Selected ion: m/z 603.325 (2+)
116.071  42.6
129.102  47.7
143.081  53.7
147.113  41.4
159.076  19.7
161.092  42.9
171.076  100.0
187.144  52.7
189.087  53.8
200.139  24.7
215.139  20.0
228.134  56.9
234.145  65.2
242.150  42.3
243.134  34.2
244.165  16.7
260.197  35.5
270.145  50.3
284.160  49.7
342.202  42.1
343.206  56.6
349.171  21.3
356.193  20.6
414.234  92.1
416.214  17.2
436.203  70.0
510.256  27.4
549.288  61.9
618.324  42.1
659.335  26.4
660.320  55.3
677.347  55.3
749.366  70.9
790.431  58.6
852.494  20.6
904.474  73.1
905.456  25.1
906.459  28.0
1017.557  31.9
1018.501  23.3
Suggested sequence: STLNIQLSDSK
Posterior probability: 99%
Other contenders: none in contention
Bonds covered: 9 of 10
Protein: Myosin-11 (MYH11, P35749)
Residues: 1367-1377
Identified fragments: 129.102 [y_1-H2O], 147.113 [y_1], 161.092 [a_2], 171.076 [b_2-H2O], 187.144 [int. TL-CO], 189.087 [b_2], 200.139 [int. LN-CO], 215.139 [int. TL], 228.134 [int. LN], 234.145 [y_2], 242.150 [int. IQ], 284.160 [b_3-H2O], 349.171 [y_3], 356.193 [int. NIQ], 416.214 [b_4], 436.203 [y_4], 549.288 [y_5], 659.335 [y_6-H2O], 660.320 [y_6-NH3], 677.347 [y_6], 790.431 [y_7], 904.474 [y_8], 1017.557 [y_9]

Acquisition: The origin of the sample is Homo sapiens. The sample: clinical group: histologically normal; time: adult; material: lung; extract: basic reversed-phase peptide fractionation; method: basic reversed-phase fractionation, LTQ Orbitrap Velos; fraction: 07. The fragmentation method was HCD.